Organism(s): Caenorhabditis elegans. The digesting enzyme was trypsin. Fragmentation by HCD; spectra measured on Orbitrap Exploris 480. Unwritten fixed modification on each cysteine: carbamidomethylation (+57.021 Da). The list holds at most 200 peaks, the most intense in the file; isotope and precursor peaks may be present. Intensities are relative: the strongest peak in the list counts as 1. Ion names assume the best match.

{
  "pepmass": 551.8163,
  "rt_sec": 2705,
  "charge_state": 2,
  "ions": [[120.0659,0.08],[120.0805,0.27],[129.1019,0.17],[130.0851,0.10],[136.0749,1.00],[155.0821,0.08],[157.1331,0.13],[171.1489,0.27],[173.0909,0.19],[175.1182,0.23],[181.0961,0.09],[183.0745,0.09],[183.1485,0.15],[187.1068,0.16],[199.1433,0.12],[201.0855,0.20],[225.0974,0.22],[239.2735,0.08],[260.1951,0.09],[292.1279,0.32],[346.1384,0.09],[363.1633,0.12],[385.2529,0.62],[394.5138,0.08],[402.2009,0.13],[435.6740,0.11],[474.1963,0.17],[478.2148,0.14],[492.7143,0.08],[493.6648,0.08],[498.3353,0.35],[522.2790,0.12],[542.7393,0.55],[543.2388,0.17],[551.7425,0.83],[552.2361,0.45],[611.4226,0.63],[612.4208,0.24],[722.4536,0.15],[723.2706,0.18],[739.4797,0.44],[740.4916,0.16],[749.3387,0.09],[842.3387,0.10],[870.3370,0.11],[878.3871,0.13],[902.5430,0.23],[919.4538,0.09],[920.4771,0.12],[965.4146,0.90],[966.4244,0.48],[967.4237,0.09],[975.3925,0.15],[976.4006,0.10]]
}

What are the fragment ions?
Y immonium at 136.0749; a2 at 173.0909; y1 at 175.1182; b2-H2O at 183.0745; b2 at 201.0855; int YQ at 292.1279; b3-H2O at 346.1384; int AYQ at 363.1633; y3 at 385.2529; b4-H2O at 474.1963; y4 at 498.3353; y5 at 611.4226; y5 M+1 at 612.4208; y6-NH3 at 722.4536; y6 at 739.4797; y7 at 902.5430

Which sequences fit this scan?
EAYQLLPIR - 99%

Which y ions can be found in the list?
y1, y3, y4, y5, y6 and y7.